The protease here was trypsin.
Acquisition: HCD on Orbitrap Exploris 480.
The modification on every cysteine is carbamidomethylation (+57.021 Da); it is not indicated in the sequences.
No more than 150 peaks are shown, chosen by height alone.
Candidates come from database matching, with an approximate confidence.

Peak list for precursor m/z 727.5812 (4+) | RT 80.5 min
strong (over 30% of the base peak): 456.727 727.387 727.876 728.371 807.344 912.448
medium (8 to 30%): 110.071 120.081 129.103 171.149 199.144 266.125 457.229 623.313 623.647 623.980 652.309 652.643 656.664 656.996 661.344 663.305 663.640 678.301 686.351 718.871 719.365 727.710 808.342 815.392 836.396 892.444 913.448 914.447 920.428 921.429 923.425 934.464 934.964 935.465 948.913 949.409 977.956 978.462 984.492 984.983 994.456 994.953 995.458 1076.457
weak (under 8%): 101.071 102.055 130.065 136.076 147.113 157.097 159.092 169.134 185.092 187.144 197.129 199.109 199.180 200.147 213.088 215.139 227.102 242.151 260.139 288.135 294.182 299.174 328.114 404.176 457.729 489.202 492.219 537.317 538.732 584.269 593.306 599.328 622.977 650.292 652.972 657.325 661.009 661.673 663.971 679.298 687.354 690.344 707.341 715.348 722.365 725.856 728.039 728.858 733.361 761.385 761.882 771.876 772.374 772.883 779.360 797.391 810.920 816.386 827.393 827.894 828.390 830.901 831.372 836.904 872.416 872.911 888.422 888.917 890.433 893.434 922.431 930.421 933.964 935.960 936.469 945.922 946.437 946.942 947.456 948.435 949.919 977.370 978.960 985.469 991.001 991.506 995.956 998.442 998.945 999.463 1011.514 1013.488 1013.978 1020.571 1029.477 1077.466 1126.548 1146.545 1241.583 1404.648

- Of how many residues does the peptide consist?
  Length: 26 residues.

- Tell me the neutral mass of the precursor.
  The calculation (m/z − 1.00728) × 4 returns 2906.296 Da.

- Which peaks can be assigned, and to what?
  147.113 → y1 +K
294.182 → y2 +F
599.328 → y5 +TGF
686.351 → y6 +S
815.392 → y7 +E
912.448 → y8 +P
456.727 → y8++
1011.514 → y9 +V
1126.548 → y10 +D
1241.583 → y11 +N[Deamidated]
1404.648 → y12 +Y
830.901 → y15++ +AGK
888.422 → y16++ +D
945.922 → y17++ +D
994.456 → y18++ +P
663.305 → y18+++
266.125 → b3 +AGH
492.219 → b5 +PE
678.301 → b6 +W
807.344 → b7 +E
404.176 → b7++
920.428 → b8 +L
948.913 → b17++
998.442 → b18++ +V
129.103 → y1-H2O
797.391 → y7-H2O
999.463 → b9-H2O
101.071 → a2
169.134 → int(VP-CO)
185.092 → int(PD-CO)
197.129 → int(VP)
199.109 → int(PE-CO)
213.088 → int(PD)
227.102 → int(PE)
328.114 → int(PDD)
584.269 → int(PDDAGK)
102.055 → immonium E
110.071 → immonium H
120.081 → immonium F
136.076 → immonium Y
159.092 → immonium W
457.229 → y8++ M+1
457.729 → y8++ M+2
663.640 → y18+++ M+1
663.971 → y18+++ M+2
679.298 → b6 M+1
687.354 → y6 M+1
808.342 → b7 M+1
888.917 → y16++ M+1
913.448 → y8 M+1
914.447 → y8 M+2
921.429 → b8 M+1
922.431 → b8 M+2
949.409 → b17++ M+1
949.919 → b17++ M+2
994.953 → y18++ M+1
995.458 → y18++ M+2
995.956 → y18++ M+3
998.945 → b18++ M+1

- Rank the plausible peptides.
  AGHPEWELPDDAGKYN[Deamidated]DVPESTGFFK
How sure: near certain

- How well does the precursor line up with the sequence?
  The m/z should be 727.5832 in theory, so the error is -2.7 ppm.

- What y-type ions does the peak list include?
  y1, y2, y5, y6, y7, y8, y9, y10, y11, y12, y15, y16, y17 and y18.

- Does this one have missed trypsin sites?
  1 skipped, after K14.